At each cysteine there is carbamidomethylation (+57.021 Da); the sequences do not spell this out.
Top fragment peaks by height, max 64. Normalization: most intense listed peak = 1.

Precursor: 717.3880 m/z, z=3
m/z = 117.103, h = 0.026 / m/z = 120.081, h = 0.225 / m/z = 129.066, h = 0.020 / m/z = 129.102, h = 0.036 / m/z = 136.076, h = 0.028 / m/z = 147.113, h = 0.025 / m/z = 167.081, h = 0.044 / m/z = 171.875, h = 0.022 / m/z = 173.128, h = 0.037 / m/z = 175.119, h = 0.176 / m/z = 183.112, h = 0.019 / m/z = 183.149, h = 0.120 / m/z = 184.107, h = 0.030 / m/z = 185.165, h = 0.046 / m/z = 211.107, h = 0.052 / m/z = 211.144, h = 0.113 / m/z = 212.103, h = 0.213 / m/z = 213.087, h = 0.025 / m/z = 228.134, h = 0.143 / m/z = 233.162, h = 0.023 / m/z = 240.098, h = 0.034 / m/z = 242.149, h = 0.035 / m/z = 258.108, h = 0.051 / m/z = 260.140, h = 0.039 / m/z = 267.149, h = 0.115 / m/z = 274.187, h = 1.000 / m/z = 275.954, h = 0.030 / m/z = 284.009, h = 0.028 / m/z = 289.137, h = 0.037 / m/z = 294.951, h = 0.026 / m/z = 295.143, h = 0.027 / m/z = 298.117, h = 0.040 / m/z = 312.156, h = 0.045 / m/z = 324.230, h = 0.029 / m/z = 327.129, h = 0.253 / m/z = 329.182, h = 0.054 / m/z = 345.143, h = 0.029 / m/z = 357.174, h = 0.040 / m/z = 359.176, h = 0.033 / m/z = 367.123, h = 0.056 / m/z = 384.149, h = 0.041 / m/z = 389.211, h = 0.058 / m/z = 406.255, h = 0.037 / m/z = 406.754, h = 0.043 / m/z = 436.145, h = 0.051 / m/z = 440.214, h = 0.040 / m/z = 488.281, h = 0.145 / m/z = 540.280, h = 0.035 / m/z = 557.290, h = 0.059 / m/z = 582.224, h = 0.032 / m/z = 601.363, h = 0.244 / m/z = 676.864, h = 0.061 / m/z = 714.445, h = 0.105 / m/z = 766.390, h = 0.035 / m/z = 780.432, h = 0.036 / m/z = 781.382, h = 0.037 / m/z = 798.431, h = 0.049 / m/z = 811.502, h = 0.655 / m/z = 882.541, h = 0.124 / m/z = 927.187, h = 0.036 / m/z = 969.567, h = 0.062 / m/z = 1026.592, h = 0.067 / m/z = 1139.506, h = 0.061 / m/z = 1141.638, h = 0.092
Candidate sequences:
1. VQESIQIPNN(+0.98)GSAPLLVDVR (confidence 95%)
2. VQESIQIPN(+0.98)NGSAPLLVDVR (confidence 5%)
Theoretical neutral mass: 2149.1379 Da
Precursor mass error: +2.0 ppm
Intensity explained: 75%
Bonds covered: 15 of 19
From protein: Ligand-gated cation channel ZACN (ZACN, Q401N2)
Location: 46-65
Species: Homo sapiens
Observed mass: 2149.142 Da
Residues whose order the peaks leave open: V1-Q2, S4-I5, Q6-I7, P8-N9
Marked peaks, taking the likeliest candidate: y1 (175.119) | int(IP-CO) (183.149) | int(PN-CO) (184.107) | b2-NH3 (211.107) | int(IP) (211.144) | int(PN) (212.103) | b2 (228.134) | int(QE-H2O) (240.098) | int(IQ) (242.149) | int(QE) (258.108) | y2 (274.187) | int(PLL) (324.230) | int(PNN(+0.98)) (327.129) | a3 (329.182) | b3 (357.174) | int(PNN(+0.98)G) (384.149) | y3 (389.211) | y7++ (406.255) | int(IPNN(+0.98)) (440.214) | y4 (488.281) | b5 (557.290) | y5 (601.363) | y13++ (676.864) | y6 (714.445) | b7-H2O (780.432) | b7 (798.431) | y7 (811.502) | y8 (882.541) | y9 (969.567) | y10 (1026.592) | y11 (1141.638)

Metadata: Sample organism: Homo sapiens. enzyme=trypsin. Ion dissociation was performed by HCD.